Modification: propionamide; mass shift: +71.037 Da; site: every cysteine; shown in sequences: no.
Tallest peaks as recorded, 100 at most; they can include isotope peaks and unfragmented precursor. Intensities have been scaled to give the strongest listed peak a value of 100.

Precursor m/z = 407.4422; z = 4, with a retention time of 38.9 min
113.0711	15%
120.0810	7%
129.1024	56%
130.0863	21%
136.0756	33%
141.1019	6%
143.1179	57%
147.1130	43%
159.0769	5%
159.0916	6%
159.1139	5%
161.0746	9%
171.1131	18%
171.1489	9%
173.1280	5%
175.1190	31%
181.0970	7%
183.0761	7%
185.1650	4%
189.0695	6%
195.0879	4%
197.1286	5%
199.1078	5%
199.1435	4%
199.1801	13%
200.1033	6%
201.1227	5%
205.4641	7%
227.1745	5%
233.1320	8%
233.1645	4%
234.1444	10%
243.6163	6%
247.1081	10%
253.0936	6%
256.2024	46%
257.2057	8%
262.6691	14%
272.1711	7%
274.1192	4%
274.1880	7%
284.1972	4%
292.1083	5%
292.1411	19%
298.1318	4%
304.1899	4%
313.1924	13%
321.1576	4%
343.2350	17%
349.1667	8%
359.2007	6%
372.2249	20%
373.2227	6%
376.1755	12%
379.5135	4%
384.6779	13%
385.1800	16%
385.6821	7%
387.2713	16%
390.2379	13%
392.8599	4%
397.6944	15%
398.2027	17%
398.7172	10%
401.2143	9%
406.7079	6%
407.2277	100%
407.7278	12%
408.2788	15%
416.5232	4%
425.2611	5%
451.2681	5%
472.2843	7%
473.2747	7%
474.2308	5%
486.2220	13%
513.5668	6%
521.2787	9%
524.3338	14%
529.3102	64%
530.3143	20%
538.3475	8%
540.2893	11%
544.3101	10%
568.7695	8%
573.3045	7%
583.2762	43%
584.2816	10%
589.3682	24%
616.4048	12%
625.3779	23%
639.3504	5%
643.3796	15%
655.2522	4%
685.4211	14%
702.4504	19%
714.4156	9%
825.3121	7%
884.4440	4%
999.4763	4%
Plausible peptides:
#1 AQYQHDTSLPHCR [99%]
Theoretical neutral mass: 1625.7369 Da; Mass error: +1.7 ppm; Matched intensity: 15%; Cleavages seen: 8 of 12; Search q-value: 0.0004; Source protein: General transcription and DNA repair factor IIH helicase subunit XPD (ERCC2, P18074); Residues: 144-156; Species: Homo sapiens; Neutral mass: 1625.740 Da; Order not shown by the fragments: A1-Q2, Y3-Q4, T7-L9
Peaks accounted for: 136.0756 -> imm Y | 175.1190 -> y1 | 183.0761 -> b2-NH3 | 200.1033 -> b2 | 243.6163 -> y3(2+) | 292.1411 -> y4(2+) | 349.1667 -> y2 | 379.5135 -> y9(3+) | 486.2220 -> y3 | 568.7695 -> y9(2+) | 583.2762 -> y4 | 584.2816 -> y4 isotope | 884.4440 -> y7 | 999.4763 -> y8

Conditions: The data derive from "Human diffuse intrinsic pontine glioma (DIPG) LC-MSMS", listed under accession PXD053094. organism=Homo sapiens. The enzyme used for digestion was trypsin. The instrument in this experiment was Q Exactive HF; ions were fragmented by HCD.